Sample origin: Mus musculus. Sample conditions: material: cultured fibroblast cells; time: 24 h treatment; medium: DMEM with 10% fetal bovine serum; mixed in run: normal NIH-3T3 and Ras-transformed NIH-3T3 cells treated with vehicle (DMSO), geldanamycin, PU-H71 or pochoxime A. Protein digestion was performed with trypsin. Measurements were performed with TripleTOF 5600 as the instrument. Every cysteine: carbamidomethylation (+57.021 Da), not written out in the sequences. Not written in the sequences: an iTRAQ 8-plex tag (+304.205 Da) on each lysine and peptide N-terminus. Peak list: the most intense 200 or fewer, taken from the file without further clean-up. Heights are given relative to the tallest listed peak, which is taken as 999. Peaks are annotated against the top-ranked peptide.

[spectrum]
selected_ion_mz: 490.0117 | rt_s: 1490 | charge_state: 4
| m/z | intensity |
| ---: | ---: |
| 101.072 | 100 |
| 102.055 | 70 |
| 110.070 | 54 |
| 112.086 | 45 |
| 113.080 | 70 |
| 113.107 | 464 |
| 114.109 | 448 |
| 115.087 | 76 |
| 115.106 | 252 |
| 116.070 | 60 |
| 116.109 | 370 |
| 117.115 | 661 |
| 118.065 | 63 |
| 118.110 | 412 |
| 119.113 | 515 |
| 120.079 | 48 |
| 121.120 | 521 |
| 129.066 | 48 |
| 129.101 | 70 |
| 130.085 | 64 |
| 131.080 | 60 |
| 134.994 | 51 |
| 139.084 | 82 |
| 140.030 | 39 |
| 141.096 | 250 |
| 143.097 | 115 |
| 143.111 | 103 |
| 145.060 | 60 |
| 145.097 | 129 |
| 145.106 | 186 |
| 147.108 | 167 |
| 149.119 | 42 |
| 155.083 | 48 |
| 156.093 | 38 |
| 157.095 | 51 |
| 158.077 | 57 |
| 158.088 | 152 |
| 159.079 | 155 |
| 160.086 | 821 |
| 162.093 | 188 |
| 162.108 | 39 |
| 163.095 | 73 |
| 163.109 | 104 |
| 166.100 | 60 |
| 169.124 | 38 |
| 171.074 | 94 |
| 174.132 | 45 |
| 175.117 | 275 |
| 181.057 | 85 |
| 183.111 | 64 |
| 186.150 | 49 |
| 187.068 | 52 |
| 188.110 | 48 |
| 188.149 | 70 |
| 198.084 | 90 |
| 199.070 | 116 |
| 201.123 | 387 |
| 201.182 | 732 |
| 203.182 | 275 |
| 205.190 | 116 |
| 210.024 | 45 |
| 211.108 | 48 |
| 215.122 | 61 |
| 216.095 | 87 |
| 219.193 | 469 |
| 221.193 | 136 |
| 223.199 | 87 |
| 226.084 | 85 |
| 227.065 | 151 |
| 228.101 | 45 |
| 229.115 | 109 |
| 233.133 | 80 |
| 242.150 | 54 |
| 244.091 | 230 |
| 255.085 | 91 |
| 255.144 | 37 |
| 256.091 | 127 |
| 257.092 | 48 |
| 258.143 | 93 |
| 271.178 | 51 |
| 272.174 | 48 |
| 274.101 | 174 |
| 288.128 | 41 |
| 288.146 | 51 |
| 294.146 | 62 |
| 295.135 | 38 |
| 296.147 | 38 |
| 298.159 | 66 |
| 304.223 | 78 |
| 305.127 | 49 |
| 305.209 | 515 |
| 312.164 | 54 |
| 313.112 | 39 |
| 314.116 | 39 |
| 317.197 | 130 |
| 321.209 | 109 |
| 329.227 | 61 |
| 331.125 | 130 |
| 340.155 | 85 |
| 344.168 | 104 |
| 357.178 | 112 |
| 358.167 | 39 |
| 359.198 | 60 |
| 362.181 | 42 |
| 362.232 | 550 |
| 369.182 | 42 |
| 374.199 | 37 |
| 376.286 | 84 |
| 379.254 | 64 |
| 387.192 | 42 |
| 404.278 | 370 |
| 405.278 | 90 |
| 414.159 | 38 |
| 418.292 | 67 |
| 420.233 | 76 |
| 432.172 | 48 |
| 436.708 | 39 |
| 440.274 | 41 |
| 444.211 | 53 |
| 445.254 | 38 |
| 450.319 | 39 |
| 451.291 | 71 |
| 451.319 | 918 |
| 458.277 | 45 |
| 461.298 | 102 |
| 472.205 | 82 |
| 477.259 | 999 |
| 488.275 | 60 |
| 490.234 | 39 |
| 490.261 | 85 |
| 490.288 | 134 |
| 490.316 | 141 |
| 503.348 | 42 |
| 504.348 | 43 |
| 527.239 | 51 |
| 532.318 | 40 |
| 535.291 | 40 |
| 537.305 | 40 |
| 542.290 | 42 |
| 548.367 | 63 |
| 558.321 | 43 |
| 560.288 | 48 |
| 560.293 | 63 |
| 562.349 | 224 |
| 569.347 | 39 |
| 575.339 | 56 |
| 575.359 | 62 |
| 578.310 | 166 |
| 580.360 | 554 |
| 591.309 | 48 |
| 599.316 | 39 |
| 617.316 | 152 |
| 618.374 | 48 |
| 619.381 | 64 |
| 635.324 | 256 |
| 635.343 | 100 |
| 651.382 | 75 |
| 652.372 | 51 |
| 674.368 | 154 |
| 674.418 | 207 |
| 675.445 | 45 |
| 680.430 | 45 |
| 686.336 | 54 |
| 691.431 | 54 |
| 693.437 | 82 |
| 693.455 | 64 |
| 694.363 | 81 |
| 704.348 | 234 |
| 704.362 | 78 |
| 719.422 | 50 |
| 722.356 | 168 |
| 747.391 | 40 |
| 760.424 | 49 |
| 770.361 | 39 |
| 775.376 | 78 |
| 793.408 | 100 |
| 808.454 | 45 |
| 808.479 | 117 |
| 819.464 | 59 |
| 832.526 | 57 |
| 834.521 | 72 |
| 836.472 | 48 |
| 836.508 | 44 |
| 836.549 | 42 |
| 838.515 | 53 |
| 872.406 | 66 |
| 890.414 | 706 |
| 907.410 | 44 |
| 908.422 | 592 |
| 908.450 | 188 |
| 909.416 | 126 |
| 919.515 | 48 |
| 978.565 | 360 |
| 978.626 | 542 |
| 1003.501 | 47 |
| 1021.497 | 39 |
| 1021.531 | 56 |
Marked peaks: 451.319 (y1 +K), 580.360 (y2 +E), 693.437 (y3 +L), 808.479 (y4 +D), 362.232 (b1 +G), 477.259 (b2 +D), 578.310 (b3 +T), 635.324 (b4 +G), 722.356 (b5 +S), 793.408 (b6 +A), 908.422 (b7 +D), 1021.497 (b8 +I), 562.349 (y2-H2O), 919.515 (y5-NH3), 560.293 (b3-H2O), 617.316 (b4-H2O), 704.348 (b5-H2O), 775.376 (b6-H2O), 890.414 (b7-H2O), 1003.501 (b8-H2O), 694.363 (a5), 216.095 (int GSA), 256.091 (int DTG-H2O), 274.101 (int DTG), 331.125 (int GSAD), 357.178 (int DIQ), 472.205 (int DIQD), 101.072 (imm Q), 102.055 (imm E), 305.209 (intact tag), 113.107 (reporter), 114.109 (reporter), 115.106 (reporter), 116.109 (reporter), 117.115 (reporter), 118.110 (reporter), 119.113 (reporter), 121.120 (reporter), 257.092 (int DTG-H2O 13C)
ID: GDTGSADIQDLEK (99%)
PTMs: only the fixed ones; Theoretical neutral mass: 1956.0261 Da; Share of listed intensity explained: 43%; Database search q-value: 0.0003; Protein: Signal recognition particle receptor subunit beta (Srprb, P47758); Taxon: Mus musculus; Order taken from the database: none